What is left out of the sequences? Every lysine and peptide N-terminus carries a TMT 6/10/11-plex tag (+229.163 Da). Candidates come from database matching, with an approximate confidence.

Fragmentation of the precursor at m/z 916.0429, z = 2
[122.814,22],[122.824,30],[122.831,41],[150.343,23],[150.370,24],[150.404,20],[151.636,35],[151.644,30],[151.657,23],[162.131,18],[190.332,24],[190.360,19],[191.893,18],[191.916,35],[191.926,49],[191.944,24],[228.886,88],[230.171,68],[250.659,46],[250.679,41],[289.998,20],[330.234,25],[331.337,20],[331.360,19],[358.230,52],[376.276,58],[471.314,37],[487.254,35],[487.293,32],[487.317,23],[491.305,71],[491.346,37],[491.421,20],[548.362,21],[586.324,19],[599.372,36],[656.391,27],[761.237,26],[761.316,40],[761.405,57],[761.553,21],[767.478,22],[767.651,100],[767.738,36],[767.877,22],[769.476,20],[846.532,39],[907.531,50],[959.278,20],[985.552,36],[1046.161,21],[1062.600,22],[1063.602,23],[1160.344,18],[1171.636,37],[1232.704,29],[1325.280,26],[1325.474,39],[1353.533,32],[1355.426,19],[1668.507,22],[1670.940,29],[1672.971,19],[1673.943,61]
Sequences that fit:
1. QLQGITDANLTAK (prob. 99%)
Modified residues: only the fixed ones; Formula: C74[13C]8H141N19[15N]2O25; Calculated monoisotopic mass: 1830.0617 Da; Mass error: +5.2 ppm; Share of listed intensity explained: 26%; Bonds covered: 8 of 12; Precursor neutral mass: 1830.071 Da; Residues the ladder does not order: T6-D7, A8-L10, T11-A12
Interpreted peaks: intact tag 230.171, y(1) 376.276, b(1) 358.230, prec-NH3^2 907.531, y(6) 846.532, b(2) 471.314, b(7) 985.552, b(3) 599.372, y(10) 1232.704, b(4) 656.391, a(1) 330.234, y(8) M+1 1063.602, y(8) 1062.600, y(3) 548.362, b(5) 769.476

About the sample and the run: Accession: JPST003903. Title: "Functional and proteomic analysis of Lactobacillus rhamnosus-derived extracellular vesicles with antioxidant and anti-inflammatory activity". Sample organism: Lacticaseibacillus rhamnosus. Conditions of this sample: strain: BS-Pro-8 (KCTC 15876BP); material: bacterial vesicles (extracellular vesicles and cell-derived vesicles, pooled); method: TMT 6-plex, nano-LC C18, Orbitrap Exploris 480; tmt channels: extracellular vesicles and cell-derived vesicles. Proteins were subjected to digestion with trypsin. Precursors were fragmented using HCD.